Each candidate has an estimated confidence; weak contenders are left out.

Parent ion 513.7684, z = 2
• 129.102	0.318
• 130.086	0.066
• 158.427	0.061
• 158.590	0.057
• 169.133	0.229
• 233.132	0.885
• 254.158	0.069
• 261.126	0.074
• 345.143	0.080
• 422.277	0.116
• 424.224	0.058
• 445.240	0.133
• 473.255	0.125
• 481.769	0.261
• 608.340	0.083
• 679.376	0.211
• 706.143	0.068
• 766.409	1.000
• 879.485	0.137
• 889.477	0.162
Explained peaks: y3 at 422.277; y5 at 608.340; y6 at 679.376; y7 at 766.409; y8 at 879.485; b2 at 261.126; y1-H2O at 129.102; y1-NH3 at 130.086; a2 at 233.132; parent-CH4SO^2 at 481.769; internal SAGE at 345.143
Interpretation: M[Oxidation]ISAGEFKK (0.99)
Formula: C45H75N11O14S; Precursor mass error: +0.7 ppm; Intensity explained: 77%; Cleavages seen: 5 of 8; Taxon: Eubacterium maltosivorans; Neutral mass: 1025.522 Da

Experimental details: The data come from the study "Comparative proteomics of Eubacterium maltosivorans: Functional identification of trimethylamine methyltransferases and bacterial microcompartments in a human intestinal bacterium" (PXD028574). This sample is of Eubacterium maltosivorans origin. Experimental condition: material: cells; medium: basal medium with 2.5 g/L peptone and 2.5 g/L yeast extract; time: late exponential phase. Digestion was done with trypsin. The peptide ions were fragmented by HCD; the mass spectrometer was Orbitrap Exploris 480.